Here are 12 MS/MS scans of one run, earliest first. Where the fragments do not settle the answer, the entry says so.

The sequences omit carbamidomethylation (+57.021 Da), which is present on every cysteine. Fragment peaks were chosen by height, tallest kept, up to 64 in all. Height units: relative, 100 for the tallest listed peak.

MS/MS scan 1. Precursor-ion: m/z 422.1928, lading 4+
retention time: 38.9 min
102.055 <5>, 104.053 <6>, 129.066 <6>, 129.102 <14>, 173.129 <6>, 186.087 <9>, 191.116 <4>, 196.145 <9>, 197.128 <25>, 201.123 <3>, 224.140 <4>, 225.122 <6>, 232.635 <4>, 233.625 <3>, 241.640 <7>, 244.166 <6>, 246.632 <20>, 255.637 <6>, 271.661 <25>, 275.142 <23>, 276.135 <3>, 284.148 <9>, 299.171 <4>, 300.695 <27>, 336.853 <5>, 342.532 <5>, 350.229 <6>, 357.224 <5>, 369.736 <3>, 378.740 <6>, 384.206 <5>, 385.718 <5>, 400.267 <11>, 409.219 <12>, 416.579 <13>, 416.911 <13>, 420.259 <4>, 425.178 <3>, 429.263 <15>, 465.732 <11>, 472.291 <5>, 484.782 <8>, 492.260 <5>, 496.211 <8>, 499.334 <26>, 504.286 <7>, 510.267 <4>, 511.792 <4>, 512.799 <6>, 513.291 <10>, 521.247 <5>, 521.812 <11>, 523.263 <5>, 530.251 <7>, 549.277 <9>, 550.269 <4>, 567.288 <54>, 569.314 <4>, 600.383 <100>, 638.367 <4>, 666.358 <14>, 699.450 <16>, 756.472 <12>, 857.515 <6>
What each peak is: 271.66 y4 2+, 385.72 y6 2+ +ID, 465.73 y7 2+ +C, 530.25 y8 2+ +E, 425.18 b4, 496.21 b5 +A, 521.25 y8-H2O 2+, 102.06 imm E, 104.05 imm M
Best hit: TDHAAMECIDPNRR, probability 90%

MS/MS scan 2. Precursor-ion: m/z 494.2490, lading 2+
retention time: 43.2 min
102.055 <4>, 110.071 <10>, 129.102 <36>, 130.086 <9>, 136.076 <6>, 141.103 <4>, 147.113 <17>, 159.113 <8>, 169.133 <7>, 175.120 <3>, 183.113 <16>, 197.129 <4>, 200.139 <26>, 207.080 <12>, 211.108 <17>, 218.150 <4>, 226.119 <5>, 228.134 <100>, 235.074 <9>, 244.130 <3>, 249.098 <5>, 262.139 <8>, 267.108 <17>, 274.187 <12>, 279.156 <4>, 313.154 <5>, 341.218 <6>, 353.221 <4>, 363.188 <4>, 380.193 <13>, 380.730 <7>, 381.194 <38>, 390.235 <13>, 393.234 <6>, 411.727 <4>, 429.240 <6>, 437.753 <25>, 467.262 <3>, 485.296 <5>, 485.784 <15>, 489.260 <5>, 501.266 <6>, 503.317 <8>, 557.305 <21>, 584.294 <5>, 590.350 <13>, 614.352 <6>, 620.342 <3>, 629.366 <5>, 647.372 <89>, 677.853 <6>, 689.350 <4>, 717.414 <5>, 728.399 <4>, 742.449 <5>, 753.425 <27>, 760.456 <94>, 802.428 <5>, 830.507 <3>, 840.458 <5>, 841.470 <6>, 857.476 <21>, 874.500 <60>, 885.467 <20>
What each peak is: 175.12 y1 +R, 274.19 y2 +V, 557.31 y5 +PAD, 279.16 y5 2+, 753.43 y7 +PV, 840.46 y8 +S, 235.07 b2 +M[Oxidation]S, 411.73 y8-H2O 2+, 207.08 a2
Best hit: M[Oxidation]SPVPADVR, probability 90%

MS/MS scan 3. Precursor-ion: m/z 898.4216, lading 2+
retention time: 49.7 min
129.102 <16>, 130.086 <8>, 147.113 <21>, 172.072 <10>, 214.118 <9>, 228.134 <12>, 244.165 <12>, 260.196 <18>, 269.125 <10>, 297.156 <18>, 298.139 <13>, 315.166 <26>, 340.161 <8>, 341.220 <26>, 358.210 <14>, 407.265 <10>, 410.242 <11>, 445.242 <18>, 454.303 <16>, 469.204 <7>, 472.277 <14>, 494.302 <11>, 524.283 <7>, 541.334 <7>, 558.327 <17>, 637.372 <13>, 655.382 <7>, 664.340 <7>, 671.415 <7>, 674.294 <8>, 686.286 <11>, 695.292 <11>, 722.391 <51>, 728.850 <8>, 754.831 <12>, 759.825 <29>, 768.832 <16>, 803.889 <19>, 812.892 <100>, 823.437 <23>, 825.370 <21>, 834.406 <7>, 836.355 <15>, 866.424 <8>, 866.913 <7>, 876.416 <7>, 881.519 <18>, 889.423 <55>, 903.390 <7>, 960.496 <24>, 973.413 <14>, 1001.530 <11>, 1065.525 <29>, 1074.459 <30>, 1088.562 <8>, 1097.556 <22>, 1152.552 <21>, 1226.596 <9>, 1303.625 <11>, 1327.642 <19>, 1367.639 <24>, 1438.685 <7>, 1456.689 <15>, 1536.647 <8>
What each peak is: 147.11 y1 +K, 260.20 y2 +L, 407.27 y3 +F, 494.30 y4 +S, 722.39 y6 +PM, 823.44 y7 +T, 960.50 y8 +H, 1097.56 y9 +H, 1226.60 y10 +E, 1327.64 y11 +T, 1456.69 y12 +E, 728.85 y12 2+, 812.89 y14 2+ +PA, 172.07 b2 +GN, 269.13 b3 +P, 340.16 b4 +A, 469.20 b5 +E, 836.36 b8 +TEH, 973.41 b9 +H, 1074.46 b10 +T, 695.29 b13 2+ +PMS, 1536.65 b14 +F, 768.83 b14 2+, 825.37 b15 2+ +L, 129.10 y1-H2O, 130.09 y1-NH3, 1438.69 y12-H2O, 803.89 y14-H2O 2+, 686.29 b13-H2O 2+, 759.83 b14-H2O 2+, 889.42 p-H2O 2+, 298.14 int. PAE
Best hit: GNPAETEHHTPMSFLK, probability 99%

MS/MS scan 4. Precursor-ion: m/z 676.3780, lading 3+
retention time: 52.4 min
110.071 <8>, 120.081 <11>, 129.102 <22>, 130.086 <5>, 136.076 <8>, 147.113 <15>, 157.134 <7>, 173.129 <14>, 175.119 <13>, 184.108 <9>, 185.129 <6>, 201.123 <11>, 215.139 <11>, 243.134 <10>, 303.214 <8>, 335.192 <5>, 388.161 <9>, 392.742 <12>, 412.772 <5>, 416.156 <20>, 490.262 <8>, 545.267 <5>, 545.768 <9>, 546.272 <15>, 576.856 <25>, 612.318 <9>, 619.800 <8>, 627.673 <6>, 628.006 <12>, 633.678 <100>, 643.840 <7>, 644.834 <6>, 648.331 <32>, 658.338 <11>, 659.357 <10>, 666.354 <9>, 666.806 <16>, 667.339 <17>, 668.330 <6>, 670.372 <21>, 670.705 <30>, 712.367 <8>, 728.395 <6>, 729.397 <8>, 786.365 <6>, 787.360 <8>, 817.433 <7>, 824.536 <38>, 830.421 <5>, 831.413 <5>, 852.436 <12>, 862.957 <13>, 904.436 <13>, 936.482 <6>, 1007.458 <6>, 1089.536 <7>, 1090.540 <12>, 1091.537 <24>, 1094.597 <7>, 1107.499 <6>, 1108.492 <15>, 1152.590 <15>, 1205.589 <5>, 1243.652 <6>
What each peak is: 147.11 y1 +K, 303.21 y2 +R, 392.74 y6 2+, 817.43 b8, 1243.65 b12, 862.96 b16 2+, 129.10 y1-H2O, 130.09 y1-NH3, 1094.60 y9-NH3, 120.08 b2-NH3 2+, 670.37 p-H2O 3+, 670.71 p-NH3 3+
Best hit: RVGGATFQVPTEIRPDRK, probability 60%

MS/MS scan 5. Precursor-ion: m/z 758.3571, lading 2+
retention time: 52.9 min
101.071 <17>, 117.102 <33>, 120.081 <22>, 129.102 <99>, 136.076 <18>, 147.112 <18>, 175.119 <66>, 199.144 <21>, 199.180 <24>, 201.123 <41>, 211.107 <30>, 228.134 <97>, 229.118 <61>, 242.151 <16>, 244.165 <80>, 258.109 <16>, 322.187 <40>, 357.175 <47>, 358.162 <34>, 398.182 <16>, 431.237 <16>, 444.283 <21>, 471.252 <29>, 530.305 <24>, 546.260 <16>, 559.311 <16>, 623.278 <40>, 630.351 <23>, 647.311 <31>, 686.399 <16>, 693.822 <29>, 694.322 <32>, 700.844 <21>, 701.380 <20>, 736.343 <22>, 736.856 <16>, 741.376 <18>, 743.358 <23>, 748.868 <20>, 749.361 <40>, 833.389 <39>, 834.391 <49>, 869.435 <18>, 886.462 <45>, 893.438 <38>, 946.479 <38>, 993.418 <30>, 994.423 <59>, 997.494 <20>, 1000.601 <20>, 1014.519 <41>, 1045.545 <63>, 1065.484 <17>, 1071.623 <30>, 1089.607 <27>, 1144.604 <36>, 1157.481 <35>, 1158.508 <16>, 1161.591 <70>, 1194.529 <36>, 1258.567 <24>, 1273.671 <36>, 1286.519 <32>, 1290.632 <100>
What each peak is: 175.12 y1 +R, 322.19 y2 +F, 893.44 y7, 1258.57 y10 +YSD, 623.28 b5, 694.32 b6 +A, 1065.48 b9 +ELE, 1194.53 b10 +E, 749.36 p-H2O 2+, 120.08 imm F, 136.08 imm Y
Best hit: TRYSDAELEEFR, probability 99%
Further peaks fit a co-eluting peptide: VEEYCWTDQQR/2 at m/z 757.32, with 229.12 b2, 358.16 b3, 431.24 y3, 546.26 y4, 647.31 y5, 833.39 y6, 993.42 y7

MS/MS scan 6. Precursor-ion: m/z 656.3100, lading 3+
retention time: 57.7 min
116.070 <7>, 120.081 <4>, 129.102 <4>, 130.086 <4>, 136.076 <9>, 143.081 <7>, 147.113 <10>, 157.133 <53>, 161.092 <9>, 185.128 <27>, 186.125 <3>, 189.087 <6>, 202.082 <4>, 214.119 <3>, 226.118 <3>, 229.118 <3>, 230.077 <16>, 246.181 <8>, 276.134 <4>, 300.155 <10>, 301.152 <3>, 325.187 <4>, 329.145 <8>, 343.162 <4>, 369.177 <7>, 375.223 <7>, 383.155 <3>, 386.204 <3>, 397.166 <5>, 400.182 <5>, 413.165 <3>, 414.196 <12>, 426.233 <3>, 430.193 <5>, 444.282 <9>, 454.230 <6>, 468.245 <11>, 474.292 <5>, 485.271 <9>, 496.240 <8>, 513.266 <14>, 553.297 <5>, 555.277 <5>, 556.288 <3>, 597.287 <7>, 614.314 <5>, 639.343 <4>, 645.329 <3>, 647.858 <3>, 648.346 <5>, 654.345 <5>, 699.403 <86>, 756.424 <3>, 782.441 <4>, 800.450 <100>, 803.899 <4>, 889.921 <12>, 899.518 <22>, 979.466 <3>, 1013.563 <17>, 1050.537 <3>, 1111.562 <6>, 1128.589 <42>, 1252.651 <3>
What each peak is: 147.11 y1 +K, 246.18 y2 +V, 1050.54 y9, 803.90 y14 2+, 889.92 y16 2+ +GD, 189.09 b2 +ST, 129.10 y1-H2O, 130.09 y1-NH3, 161.09 a2, 136.08 imm Y
Best hit: STGDYQGAHDLVENYAVK, probability 90%
Further peaks fit a co-eluting peptide: ALDNVTPQVEVK/2 at m/z 656.86, with 185.13 b2, 300.16 b3, 375.22 y3, 414.20 b4, 474.29 y4, 513.27 b5, 614.31 b6, 699.40 y6, 800.45 y7, 899.52 y8, 1013.56 y9, 1128.59 y10

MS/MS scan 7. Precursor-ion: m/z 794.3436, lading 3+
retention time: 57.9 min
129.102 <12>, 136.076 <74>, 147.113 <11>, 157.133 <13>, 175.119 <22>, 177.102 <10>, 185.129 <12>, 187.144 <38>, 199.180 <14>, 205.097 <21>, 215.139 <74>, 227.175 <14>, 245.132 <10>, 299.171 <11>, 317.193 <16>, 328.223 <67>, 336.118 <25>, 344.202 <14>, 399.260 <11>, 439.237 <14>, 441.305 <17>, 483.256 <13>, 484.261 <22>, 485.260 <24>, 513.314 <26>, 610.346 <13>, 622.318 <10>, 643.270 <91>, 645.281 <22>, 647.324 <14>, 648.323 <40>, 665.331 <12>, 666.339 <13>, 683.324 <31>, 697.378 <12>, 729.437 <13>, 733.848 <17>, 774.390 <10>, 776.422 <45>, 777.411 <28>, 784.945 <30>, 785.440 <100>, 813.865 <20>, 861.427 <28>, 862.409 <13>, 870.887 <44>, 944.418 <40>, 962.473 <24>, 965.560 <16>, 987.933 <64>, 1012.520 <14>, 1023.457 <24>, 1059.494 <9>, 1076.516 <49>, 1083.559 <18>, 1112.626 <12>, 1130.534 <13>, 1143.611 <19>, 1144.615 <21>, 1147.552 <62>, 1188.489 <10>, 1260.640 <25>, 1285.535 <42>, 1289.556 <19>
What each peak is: 175.12 y1 +R, 683.32 y12 2+, 733.85 y13 2+ +T, 813.87 y14 2+ +C, 870.89 y15 2+ +N, 944.42 y16 2+ +F, 987.93 y17 2+ +S, 1023.46 y18 2+ +A, 336.12 b3 +GDY, 136.08 imm Y
Best hit: GDYASFNCTPYTGDDAESVRR, probability 90%
Further peaks fit a co-eluting peptide: TIIIANTSNM[Oxidation]PVAAR/2 at m/z 794.43, with 215.14 b2, 317.19 y3, 328.22 b3, 441.31 b4, 513.31 y5, 774.39 y7, 861.43 y8, 962.47 y9, 1076.52 y10, 1147.55 y11, 1260.64 y12

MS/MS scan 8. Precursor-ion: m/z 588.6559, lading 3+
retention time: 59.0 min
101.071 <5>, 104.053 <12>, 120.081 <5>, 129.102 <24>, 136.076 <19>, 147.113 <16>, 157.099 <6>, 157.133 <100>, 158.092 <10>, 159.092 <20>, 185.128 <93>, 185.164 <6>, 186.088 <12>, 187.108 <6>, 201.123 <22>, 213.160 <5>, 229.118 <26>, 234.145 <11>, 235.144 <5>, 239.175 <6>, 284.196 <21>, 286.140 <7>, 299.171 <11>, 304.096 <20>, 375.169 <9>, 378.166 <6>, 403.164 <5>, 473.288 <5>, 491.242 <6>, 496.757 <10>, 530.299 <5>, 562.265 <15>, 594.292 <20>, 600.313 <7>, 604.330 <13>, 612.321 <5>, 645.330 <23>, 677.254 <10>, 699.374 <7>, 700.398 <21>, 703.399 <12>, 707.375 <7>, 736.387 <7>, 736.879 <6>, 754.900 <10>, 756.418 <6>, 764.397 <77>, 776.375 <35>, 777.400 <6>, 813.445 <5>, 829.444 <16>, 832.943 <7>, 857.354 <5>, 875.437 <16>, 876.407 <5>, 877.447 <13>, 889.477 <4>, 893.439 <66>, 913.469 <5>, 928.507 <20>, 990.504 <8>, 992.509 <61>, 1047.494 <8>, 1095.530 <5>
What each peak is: 147.11 y1 +K, 1095.53 y10, 612.32 y11 2+ +K, 754.90 y14 2+ +SVV, 832.94 y16 2+ +GV, 157.10 b2 +VG, 129.10 a2, 136.08 imm Y
Best hit: VGVSVVKDANTGDYIVK, probability 90%
Further peaks fit a co-eluting peptide: AIVEGINM[Oxidation]VSK/2 at m/z 588.82, with 185.13 b2, 234.15 y2, 284.20 b3, 594.29 y5, 707.38 y6, 764.40 y7, 893.44 y8, 992.51 y9

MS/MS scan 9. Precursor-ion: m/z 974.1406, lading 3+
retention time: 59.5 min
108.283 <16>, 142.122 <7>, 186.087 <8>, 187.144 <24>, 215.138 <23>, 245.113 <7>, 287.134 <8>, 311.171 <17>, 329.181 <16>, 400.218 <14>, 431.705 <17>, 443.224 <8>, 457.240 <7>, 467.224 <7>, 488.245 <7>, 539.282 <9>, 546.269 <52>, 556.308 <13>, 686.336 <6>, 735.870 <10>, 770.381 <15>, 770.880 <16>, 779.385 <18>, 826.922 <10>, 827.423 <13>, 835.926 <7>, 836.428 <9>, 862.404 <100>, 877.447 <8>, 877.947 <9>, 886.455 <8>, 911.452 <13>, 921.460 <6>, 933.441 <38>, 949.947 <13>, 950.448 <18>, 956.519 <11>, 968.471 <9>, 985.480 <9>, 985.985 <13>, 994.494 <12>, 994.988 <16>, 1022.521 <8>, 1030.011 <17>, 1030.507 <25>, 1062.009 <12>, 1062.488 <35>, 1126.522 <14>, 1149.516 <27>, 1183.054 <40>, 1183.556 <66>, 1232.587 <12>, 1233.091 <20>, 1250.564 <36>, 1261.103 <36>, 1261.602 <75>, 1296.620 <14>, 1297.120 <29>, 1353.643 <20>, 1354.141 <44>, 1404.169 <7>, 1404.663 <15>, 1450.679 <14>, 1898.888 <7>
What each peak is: 245.11 y2 +PE, 488.25 y4 +SR, 862.40 y7 +PNY, 431.71 y7 2+, 933.44 y8 +A, 467.22 y8 2+, 1062.49 y9 +E, 1149.52 y10 +S, 1250.56 y11 +T, 1450.68 y13 +SI, 1898.89 y17, 949.95 y17 2+, 1126.52 y20 2+ +ESH, 1183.05 y21 2+ +L, 1232.59 y22 2+ +V, 1261.10 y23 2+ +G, 1296.62 y24 2+ +A, 1353.64 y25 2+ +N, 1404.17 y26 2+ +T, 215.14 b2 +IT, 329.18 b3 +N, 400.22 b4 +A, 457.24 b5 +G, 556.31 b6 +V, 1022.52 b10, 686.34 b13 2+ +PHD, 735.87 b14 2+ +V, 779.39 b15 2+ +S, 835.93 b16 2+ +I, 886.46 b17 2+ +T, 994.49 b19 2+ +SE, 1030.01 b20 2+ +A, 311.17 b3-H2O, 539.28 b6-NH3, 770.38 b15-H2O 2+, 826.92 b16-H2O 2+, 877.45 b17-H2O 2+, 921.46 b18-NH3 2+, 985.48 b19-H2O 2+, 187.14 a2, 968.47 p-NH3 3+, 186.09 int. NA, 287.13 int. TNA, 770.88 b15-H2O 2+ iso1, 827.42 b16-H2O 2+ iso1, 836.43 b16 2+ iso1, 877.95 b17-H2O 2+ iso1, 950.45 y17 2+ iso1, 985.99 b19-H2O 2+ iso1, 994.99 b19 2+ iso1, 1030.51 b20 2+ iso1, 1183.56 y21 2+ iso1, 1233.09 y22 2+ iso1, 1261.60 y23 2+ iso1, 1297.12 y24 2+ iso1, 1354.14 y25 2+ iso1, 1404.66 y26 2+ iso1
Best hit: ITNAGVLESHPHDVSITSEAPNYSRPE, probability 99%

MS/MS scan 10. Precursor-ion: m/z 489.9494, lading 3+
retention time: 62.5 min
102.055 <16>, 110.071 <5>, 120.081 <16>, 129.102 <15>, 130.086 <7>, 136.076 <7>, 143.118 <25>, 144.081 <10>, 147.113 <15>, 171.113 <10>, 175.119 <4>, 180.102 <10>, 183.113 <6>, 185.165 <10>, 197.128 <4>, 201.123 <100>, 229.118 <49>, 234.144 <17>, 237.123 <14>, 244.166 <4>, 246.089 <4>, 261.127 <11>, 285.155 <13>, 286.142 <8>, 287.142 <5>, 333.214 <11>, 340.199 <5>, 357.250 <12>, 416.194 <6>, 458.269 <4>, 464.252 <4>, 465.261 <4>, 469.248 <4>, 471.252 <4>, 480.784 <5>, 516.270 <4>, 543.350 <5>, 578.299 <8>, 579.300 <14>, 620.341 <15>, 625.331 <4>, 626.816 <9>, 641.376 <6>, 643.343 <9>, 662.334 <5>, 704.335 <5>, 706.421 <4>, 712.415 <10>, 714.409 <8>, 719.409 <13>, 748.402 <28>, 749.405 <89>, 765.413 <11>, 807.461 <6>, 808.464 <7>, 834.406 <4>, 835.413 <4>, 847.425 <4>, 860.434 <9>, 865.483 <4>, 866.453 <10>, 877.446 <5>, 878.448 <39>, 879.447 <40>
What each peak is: 147.11 y1 +K, 244.17 y2 +P, 641.38 y5 +FLH, 712.42 y6 +A, 643.34 b7, 129.10 y1-H2O, 130.09 y1-NH3, 808.46 y7-NH3, 120.08 b3-H2O 2+, 625.33 b7-H2O, 102.06 imm E, 110.07 imm H
Best hit: KGAEGLSIAFLHPK, probability 90%

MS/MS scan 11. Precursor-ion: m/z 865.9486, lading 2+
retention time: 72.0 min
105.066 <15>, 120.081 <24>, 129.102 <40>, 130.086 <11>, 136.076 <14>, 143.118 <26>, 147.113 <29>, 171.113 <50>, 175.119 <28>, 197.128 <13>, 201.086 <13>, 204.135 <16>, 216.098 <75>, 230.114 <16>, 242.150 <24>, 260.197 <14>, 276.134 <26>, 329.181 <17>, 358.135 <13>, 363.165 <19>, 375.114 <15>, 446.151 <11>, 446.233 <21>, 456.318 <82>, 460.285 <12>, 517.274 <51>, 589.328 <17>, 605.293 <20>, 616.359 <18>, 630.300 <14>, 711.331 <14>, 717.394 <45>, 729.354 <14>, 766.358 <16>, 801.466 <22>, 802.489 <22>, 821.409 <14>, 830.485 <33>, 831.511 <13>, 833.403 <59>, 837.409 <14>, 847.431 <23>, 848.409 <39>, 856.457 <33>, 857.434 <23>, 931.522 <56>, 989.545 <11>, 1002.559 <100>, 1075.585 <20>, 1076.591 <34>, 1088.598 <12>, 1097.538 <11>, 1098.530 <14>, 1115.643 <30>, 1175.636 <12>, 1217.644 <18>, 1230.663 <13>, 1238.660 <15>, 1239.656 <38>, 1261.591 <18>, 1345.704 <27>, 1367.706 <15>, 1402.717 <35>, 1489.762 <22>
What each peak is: 147.11 y1 +K, 204.14 y2 +G, 446.23 y4 +NQ, 517.27 y5 +A, 717.39 y7 +TV, 830.49 y8 +L, 931.52 y9 +T, 1002.56 y10 +A, 1115.64 y11 +I, 1230.66 y12 +D, 1345.70 y13 +D, 1402.72 y14 +G, 1489.76 y15 +S, 171.11 b2 +GL, 242.15 b3 +A, 329.18 b4 +S, 129.10 y1-H2O, 130.09 y1-NH3, 711.33 b8-H2O, 1097.54 b12-H2O, 143.12 a2, 857.43 p-NH3 2+, 216.10 int. ASG, 375.11 int. SGDD
Best hit: GLASGDDIATLTVANQGK, probability 99%

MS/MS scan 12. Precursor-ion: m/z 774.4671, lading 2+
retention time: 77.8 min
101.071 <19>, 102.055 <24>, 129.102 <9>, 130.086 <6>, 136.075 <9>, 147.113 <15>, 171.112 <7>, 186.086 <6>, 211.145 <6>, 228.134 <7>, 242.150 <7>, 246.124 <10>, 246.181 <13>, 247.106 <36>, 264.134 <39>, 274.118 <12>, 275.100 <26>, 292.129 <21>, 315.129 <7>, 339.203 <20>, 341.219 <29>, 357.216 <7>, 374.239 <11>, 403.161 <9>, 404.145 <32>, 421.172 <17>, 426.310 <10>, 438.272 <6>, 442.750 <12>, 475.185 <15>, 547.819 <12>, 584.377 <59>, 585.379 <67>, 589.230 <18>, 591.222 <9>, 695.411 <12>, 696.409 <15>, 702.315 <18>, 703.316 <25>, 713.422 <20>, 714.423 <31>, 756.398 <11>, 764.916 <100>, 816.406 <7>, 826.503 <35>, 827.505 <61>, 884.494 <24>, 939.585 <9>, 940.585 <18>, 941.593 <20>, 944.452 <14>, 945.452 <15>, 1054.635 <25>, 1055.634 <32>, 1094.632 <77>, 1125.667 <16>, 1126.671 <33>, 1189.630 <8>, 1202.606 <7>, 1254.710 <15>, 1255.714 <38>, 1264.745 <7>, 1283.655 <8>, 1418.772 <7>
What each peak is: 884.49 y7, 442.75 y7 2+, 1094.63 y9 +PI, 547.82 y9 2+, 1264.75 y11 +GL, 171.11 b2 +AV, 341.22 b4 +LG, 101.07 imm Q, 102.06 imm E
Best hit: AVLGLPIPNIKQER, probability 90%
Further peaks fit a co-eluting peptide: QYEANIIEPLQVK/2 at m/z 772.92, with 147.11 y1, 246.18 y2, 292.13 b2, 374.24 y3, 421.17 b3, 584.38 y5, 713.42 y6, 826.50 y7, 939.59 y8

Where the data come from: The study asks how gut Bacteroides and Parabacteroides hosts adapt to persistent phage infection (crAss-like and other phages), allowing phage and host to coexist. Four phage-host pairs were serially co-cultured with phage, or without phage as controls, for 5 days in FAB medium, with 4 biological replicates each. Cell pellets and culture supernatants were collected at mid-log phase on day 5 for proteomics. Digestion of the proteins employed trypsin. The peptide ions were fragmented by HCD; the mass spectrometer was Orbitrap Exploris 480.